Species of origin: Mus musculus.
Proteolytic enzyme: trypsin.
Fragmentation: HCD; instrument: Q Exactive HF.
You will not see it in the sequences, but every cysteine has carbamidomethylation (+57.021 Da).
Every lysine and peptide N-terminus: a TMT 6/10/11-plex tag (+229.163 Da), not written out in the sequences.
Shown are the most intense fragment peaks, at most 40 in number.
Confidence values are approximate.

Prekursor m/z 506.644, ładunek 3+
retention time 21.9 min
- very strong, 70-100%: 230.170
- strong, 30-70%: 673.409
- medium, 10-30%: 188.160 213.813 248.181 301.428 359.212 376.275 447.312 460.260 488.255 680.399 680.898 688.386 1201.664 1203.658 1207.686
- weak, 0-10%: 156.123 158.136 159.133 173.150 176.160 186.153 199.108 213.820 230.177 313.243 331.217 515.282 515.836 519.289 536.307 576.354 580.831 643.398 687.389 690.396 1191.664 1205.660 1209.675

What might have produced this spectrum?
EEKPEAK [0.99]

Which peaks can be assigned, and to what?
tag ion (230.17), y4 (673.41), y2 (447.31), b2 (488.26), b1 (359.21), y1 (376.28), a2 (460.26), b5++ (536.31), y3 (576.35), a1 (331.22), y5++ (515.84)

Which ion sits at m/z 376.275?
For m/z 376.275, the assignment is y1: the last residue (K), charge 1+.

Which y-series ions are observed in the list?
y1, y2, y3, y4 and y5.

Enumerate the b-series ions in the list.
b1, b2 and b5.